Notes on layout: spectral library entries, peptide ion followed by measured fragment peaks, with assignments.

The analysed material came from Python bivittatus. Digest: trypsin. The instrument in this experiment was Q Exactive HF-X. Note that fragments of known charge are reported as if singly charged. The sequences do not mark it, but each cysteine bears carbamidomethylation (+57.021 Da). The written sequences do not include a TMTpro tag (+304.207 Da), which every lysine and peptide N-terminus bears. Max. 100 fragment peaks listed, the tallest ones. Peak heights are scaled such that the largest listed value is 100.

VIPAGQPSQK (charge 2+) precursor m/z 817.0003
141.102 : 1 (PA-CO internal)
169.097 : 2 (PA internal)
173.149 : 2
226.119 : 1 (QP internal)
230.170 : 15
232.177 : 2
233.180 : 5
243.145 : 3
248.194 : 1
295.140 : 1
304.230 : 2
305.214 : 18 (cleaved tag)
323.225 : 2
326.182 : 2
354.177 : 9 (PAGQ internal)
356.229 : 1
376.288 : 25 (a1)
382.235 : 2
388.288 : 4
403.280 : 2
403.299 : 3
404.283 : 100 (b1)
434.258 : 1
451.320 : 20 (y1)
459.256 : 1
467.261 : 2
473.377 : 1
489.372 : 9 (a2)
504.292 : 2
508.342 : 1
516.365 : 2
517.367 : 79 (b2)
534.300 : 2
561.369 : 1 (y2-H2O)
562.352 : 3 (y2-NH3)
579.379 : 10 (y2)
602.327 : 1
603.327 : 4
606.340 : 4
608.345 : 5
614.420 : 1 (b3)
617.377 : 1
657.462 : 2 (a4)
666.322 : 3
666.411 : 5 (y3)
684.331 : 1
685.457 : 8 (b4)
688.411 : 2
742.479 : 6 (b5)
745.454 : 3 (y4-H2O)
746.432 : 2 (y4-NH3)
759.506 : 4
762.461 : 1
763.463 : 88 (y4)
779.405 : 1
793.423 : 1
796.119 : 2
812.429 : 1
842.542 : 5 (a6)
870.537 : 19 (b6)
873.511 : 2 (y5-H2O)
874.498 : 4 (y5-NH3)
884.460 : 2
887.471 : 3
891.525 : 2 (y5)
931.520 : 2 (y6-NH3)
944.491 : 1
948.544 : 14 (y6)
955.496 : 2
956.498 : 5
959.510 : 6
961.515 : 8
1019.580 : 6 (y7)
1054.621 : 1 (b8)
1072.591 : 1
1073.595 : 3
1098.624 : 3 (y8-H2O)
1099.610 : 6 (y8-NH3)
1116.633 : 68 (y8)
1182.677 : 2 (b9)
1212.695 : 2 (y9-NH3)
1229.718 : 17 (y9)
1328.786 : 2
1400.821 : 1
1403.828 : 2
1454.835 : 3
1459.863 : 1
1460.848 : 2
1471.856 : 16
1476.873 : 40
1615.972 : 2
1632.994 : 37 (precursor)
2229.221 : 5
ID confidence: 0.99

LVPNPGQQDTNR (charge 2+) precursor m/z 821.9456
175.119 : 6 (y1)
179.169 : 2
212.103 : 2 (PN internal)
230.170 : 1
233.180 : 7
272.135 : 2 (y2-NH3)
283.140 : 2 (PGQ internal)
289.161 : 1 (y2)
304.230 : 1
305.214 : 7 (cleaved tag)
390.209 : 21 (y3)
390.303 : 12 (a1)
411.198 : 2 (PGQQ internal)
417.295 : 1
418.298 : 52 (b1)
488.209 : 1 (y4-NH3)
489.371 : 7 (a2)
494.235 : 1 (PNPGQ internal)
505.236 : 2 (y4)
516.364 : 1
517.366 : 45 (b2)
526.225 : 3 (PGQQD internal)
633.295 : 2 (y5)
700.467 : 1 (a4)
728.462 : 10 (b4)
737.320 : 2
741.316 : 1
812.938 : 1 (precursor-H2O^2+)
818.374 : 2 (y7)
855.396 : 2
881.373 : 1
898.401 : 5 (y8-NH3)
915.427 : 16 (y8)
952.410 : 1
1010.594 : 1 (b7)
1012.443 : 3 (y9-NH3)
1029.470 : 2 (y9)
1066.489 : 1
1082.495 : 1
1092.544 : 2
1109.496 : 6 (y10-NH3)
1126.522 : 71 (y10)
1208.567 : 1 (y11-NH3)
1225.591 : 17 (y11)
1253.681 : 2 (b9)
1307.634 : 1
1338.675 : 4
1392.688 : 1
1410.709 : 6
1421.703 : 1
1437.720 : 3
1463.736 : 2
1464.719 : 14
1469.741 : 2
1481.745 : 100
1486.763 : 13
1488.783 : 1
1509.741 : 5
1598.855 : 2
1625.855 : 5
1642.880 : 90 (precursor)
ID confidence: 0.99

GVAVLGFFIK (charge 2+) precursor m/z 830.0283
110.072 : 22
112.087 : 2
116.071 : 2
120.081 : 21 (imm(F))
136.076 : 11
155.070 : 2
155.082 : 4
156.077 : 2
159.092 : 3
171.113 : 2 (VA internal)
173.150 : 3
175.119 : 14
179.169 : 3
183.150 : 3
186.088 : 2
195.088 : 2
201.124 : 3
211.144 : 3
215.139 : 3
216.098 : 2
217.134 : 2
227.102 : 2
228.134 : 3
230.170 : 28
232.177 : 6
233.165 : 2
233.180 : 18
288.203 : 10
290.185 : 2
305.214 : 23 (cleaved tag)
323.225 : 18
352.165 : 3 (GFF internal)
356.145 : 3
362.236 : 17 (b1)
370.355 : 2
388.288 : 11
404.284 : 3
418.299 : 6
428.292 : 2
433.309 : 12 (a2)
434.217 : 2
451.320 : 80 (y1)
452.228 : 2
461.304 : 25 (b2)
500.772 : 2
504.347 : 3 (a3)
507.274 : 3
508.344 : 2
509.776 : 2
522.358 : 5
532.342 : 49 (b3)
548.340 : 2
548.374 : 4
564.404 : 21 (y2)
577.096 : 2
603.415 : 8 (a4)
619.377 : 3
631.410 : 56 (b4)
647.367 : 3
651.401 : 4
676.420 : 2
700.335 : 2
711.473 : 24 (y3)
717.446 : 5
725.464 : 3
744.494 : 35 (b5)
754.423 : 3
778.335 : 2
780.440 : 4
801.516 : 18 (b6)
821.007 : 6
858.540 : 7 (y4)
881.489 : 8
915.496 : 2
915.563 : 36 (y5)
920.588 : 9 (a7)
943.531 : 2
948.583 : 22 (b7)
956.964 : 2
969.594 : 2
1028.645 : 28 (y6)
1059.498 : 2
1067.658 : 3 (a8)
1075.573 : 3
1095.652 : 24 (b8)
1127.714 : 6 (y7)
1199.755 : 4
1208.739 : 13 (b9)
1211.714 : 2
1283.653 : 5
1297.820 : 4 (y9)
1301.666 : 12
1354.840 : 4
1426.876 : 6
1429.879 : 3
1497.911 : 55
1498.783 : 2
1501.923 : 65
1505.918 : 3
1659.048 : 100 (precursor)
ID confidence: 0.99

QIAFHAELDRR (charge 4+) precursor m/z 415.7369
110.072 : 58 (imm(H))
112.087 : 6 (imm(R-NH3))
115.087 : 2
116.071 : 2
120.069 : 1
120.081 : 36 (imm(F))
136.087 : 2
138.066 : 1
153.111 : 2
157.108 : 3 (y1-H2O)
157.134 : 1 (IA-CO internal)
158.092 : 3 (y1-NH3)
161.624 : 1
166.061 : 6
166.114 : 17 (y2^2+)
173.092 : 2 (AE-CO internal)
175.119 : 36 (y1)
181.108 : 6 (HA-CO internal)
185.128 : 1 (IA internal)
191.118 : 4
194.629 : 1
197.128 : 1
201.087 : 3 (AE internal)
203.143 : 5
209.103 : 13 (HA internal)
212.118 : 3
217.140 : 4
230.170 : 1
236.150 : 1
248.194 : 2
255.108 : 1
257.140 : 7 (FH-CO internal)
268.108 : 7
271.187 : 4
285.135 : 19 (FH internal)
305.214 : 14 (cleaved tag)
313.209 : 6 (y2-H2O)
314.193 : 8 (y2-NH3)
320.135 : 4 (HAE-H2O internal)
322.241 : 20
331.220 : 20 (y2)
338.146 : 4 (HAE internal)
338.161 : 4
356.172 : 11 (AFH internal)
370.198 : 1
385.216 : 1 (LDR internal)
403.229 : 1
405.278 : 14 (a1)
427.209 : 2 (AFHA internal)
429.221 : 2 (y3-NH3)
431.220 : 1
432.270 : 3
433.273 : 100 (b1)
439.733 : 4 (y7-H2O^2+)
451.230 : 1 (HAEL internal)
485.214 : 2 (FHAE internal)
499.299 : 2
501.336 : 4
518.362 : 6 (a2)
529.331 : 3 (b2-NH3)
532.272 : 2
542.304 : 4 (y4-NH3)
546.357 : 30 (b2)
556.252 : 2
559.331 : 7 (y4)
566.257 : 9
585.299 : 3
589.399 : 2 (a3)
600.368 : 3 (b3-NH3)
603.310 : 7
617.394 : 15 (b3)
628.341 : 4
669.849 : 1
670.363 : 3 (y5-H2O)
671.347 : 7 (y5-NH3)
681.368 : 2
688.373 : 5 (y5)
699.379 : 7
713.325 : 3
722.358 : 3
736.468 : 2 (a4)
740.368 : 6
741.404 : 4 (y6-H2O)
742.384 : 13 (y6-NH3)
759.410 : 25 (y6)
764.463 : 4 (b4)
784.364 : 3
836.437 : 5
879.442 : 14 (y7-NH3)
887.437 : 2
896.469 : 48 (y7)
901.523 : 1 (b5)
958.475 : 2
1026.515 : 6 (y8-NH3)
1043.538 : 27 (y8)
1097.550 : 3 (y9-NH3)
1114.575 : 23 (y9)
1124.559 : 2
1227.659 : 7 (y10)
1237.646 : 1
ID confidence: 0.99